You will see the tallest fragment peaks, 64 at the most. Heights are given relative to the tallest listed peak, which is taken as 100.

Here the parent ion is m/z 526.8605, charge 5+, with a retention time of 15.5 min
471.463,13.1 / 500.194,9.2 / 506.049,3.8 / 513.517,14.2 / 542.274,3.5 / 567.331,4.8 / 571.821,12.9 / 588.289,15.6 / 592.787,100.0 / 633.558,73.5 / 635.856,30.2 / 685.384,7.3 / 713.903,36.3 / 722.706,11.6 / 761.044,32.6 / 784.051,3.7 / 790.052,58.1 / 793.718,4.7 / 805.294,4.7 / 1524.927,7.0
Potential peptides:
* VYSDDERSDHGVQAGYRKPPTPR, 0.90
Mods: none; Chemical formula: C112H172N36O38; Precursor error: +1.1 ppm; Cleavages seen: 8 of 22; Measured neutral mass: 2629.266 Da; Order taken from the database: V1-Y2, D5-H10, A14-K18, P19-R23
Fragment matches:
790.052	y21 3+
713.903	y13 2+
761.044	y20 3+
635.856	y11 2+
571.821	y10 2+
722.706	y19 3+
685.384	y12 2+
567.331	y5

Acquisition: Taxonomy: Arabidopsis thaliana. Experimental condition: material: rosette leaf, StrepTactin affinity eluate. The proteins underwent trypsin digestion. Tandem mass spectra were obtained on Q Exactive.